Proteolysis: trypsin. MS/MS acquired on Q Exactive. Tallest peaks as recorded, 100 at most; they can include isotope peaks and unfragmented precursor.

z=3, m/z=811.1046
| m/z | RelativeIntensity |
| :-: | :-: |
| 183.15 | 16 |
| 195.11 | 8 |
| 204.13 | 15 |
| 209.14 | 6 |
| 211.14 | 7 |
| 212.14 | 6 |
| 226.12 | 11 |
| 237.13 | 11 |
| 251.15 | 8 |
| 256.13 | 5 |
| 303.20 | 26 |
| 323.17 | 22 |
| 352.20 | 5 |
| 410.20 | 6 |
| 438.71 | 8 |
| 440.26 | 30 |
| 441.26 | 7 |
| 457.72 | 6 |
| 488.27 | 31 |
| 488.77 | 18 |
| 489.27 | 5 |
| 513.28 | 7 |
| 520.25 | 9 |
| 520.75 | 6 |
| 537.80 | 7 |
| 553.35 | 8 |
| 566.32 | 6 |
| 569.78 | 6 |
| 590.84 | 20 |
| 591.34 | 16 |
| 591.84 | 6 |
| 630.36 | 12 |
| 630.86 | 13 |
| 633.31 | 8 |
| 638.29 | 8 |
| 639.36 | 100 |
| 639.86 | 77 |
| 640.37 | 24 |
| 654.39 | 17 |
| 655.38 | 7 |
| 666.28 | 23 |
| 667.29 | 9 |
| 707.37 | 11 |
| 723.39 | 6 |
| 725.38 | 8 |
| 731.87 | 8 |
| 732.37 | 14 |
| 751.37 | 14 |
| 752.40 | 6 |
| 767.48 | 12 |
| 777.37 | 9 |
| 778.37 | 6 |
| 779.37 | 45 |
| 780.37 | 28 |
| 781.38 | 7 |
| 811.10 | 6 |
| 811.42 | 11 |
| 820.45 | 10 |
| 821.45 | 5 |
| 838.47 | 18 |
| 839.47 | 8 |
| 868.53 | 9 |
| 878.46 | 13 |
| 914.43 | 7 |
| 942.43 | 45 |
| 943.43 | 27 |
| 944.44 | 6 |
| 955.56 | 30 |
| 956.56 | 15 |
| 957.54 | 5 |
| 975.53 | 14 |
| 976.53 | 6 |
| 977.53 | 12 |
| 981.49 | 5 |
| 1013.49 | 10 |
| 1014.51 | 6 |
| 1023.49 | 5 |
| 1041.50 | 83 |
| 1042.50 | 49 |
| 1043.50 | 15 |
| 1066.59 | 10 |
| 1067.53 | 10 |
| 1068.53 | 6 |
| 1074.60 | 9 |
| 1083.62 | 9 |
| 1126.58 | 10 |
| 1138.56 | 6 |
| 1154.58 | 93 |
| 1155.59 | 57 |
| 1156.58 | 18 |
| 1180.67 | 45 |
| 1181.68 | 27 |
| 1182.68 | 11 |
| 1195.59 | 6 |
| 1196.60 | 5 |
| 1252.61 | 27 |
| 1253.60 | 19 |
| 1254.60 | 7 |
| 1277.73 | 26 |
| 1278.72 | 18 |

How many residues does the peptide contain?
The peptide is 23 residues long.

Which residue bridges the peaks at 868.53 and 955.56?
They sit 87.03 apart, and that matches serine (S) (residue mass 87.03).

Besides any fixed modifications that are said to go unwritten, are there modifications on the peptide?
No reportable modification.

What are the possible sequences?
GDDGLAHLYVLPPQSTLTIHVGK
ID confidence: near certain, 99%

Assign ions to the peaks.
| m/z | ion |
|---|---|
| 183.15 | internal LP-CO |
| 195.11 | internal PP |
| 204.13 | y2 |
| 209.14 | internal HV-CO |
| 211.14 | internal LP |
| 226.12 | internal PQ |
| 237.13 | internal HV |
| 251.15 | internal HL |
| 303.20 | y3 |
| 323.17 | internal PPQ |
| 352.20 | internal TIH |
| 410.20 | internal PPQS |
| 440.26 | y4 |
| 441.26 | y4 13C |
| 513.28 | internal HLYV |
| 553.35 | y5 |
| 590.84 | y11²⁺ |
| 591.34 | y11²⁺ 13C |
| 591.84 | y11²⁺ 13C2 |
| 630.36 | y12-H2O²⁺ |
| 630.86 | y12-H2O²⁺ 13C |
| 638.29 | a7 |
| 639.36 | y12²⁺ |
| 639.86 | y12²⁺ 13C |
| 640.37 | y12²⁺ 13C2 |
| 654.39 | y6 |
| 666.28 | b7 |
| 667.29 | b7 13C |
| 751.37 | a8 |
| 767.48 | y7 |
| 779.37 | b8 |
| 780.37 | b8 13C |
| 811.10 | prec³⁺ |
| 868.53 | y8 |
| 914.43 | a9 |
| 942.43 | b9 |
| 943.43 | b9 13C |
| 944.44 | b9 13C2 |
| 955.56 | y9 |
| 956.56 | y9 13C |
| 1023.49 | b10-H2O |
| 1041.50 | b10 |
| 1042.50 | b10 13C |
| 1043.50 | b10 13C2 |
| 1066.59 | y10-NH3 |
| 1083.62 | y10 |
| 1126.58 | a11 |
| 1154.58 | b11 |
| 1155.59 | b11 13C |
| 1156.58 | b11 13C2 |
| 1180.67 | y11 |
| 1181.68 | y11 13C |
| 1182.68 | y11 13C2 |
| 1277.73 | y12 |

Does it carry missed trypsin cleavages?
No.